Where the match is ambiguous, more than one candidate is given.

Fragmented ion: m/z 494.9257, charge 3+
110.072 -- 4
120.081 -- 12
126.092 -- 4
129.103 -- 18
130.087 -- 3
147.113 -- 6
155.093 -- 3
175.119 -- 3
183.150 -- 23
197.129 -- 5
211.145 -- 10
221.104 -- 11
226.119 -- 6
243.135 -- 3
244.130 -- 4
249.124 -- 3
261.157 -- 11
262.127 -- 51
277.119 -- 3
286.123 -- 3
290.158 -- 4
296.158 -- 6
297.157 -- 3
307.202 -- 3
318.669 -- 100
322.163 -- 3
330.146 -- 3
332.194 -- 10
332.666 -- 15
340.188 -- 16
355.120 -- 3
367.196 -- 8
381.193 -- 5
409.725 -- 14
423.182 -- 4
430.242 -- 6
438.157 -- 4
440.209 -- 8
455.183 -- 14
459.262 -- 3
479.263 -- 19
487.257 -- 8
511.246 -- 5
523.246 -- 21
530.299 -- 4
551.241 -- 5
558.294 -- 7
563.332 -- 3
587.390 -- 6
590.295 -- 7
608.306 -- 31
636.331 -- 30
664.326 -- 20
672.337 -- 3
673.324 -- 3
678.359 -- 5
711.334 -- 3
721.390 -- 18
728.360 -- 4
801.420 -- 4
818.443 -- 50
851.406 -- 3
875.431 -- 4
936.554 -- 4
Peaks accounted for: none made
Top hit: no reliable match

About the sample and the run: The sample comes from Borreliella burgdorferi. Recorded for this sample: run type: fraction series; strain: B31-5A4; extract: total proteome, high pH reversed-phase fractionation; fraction: fraction 3.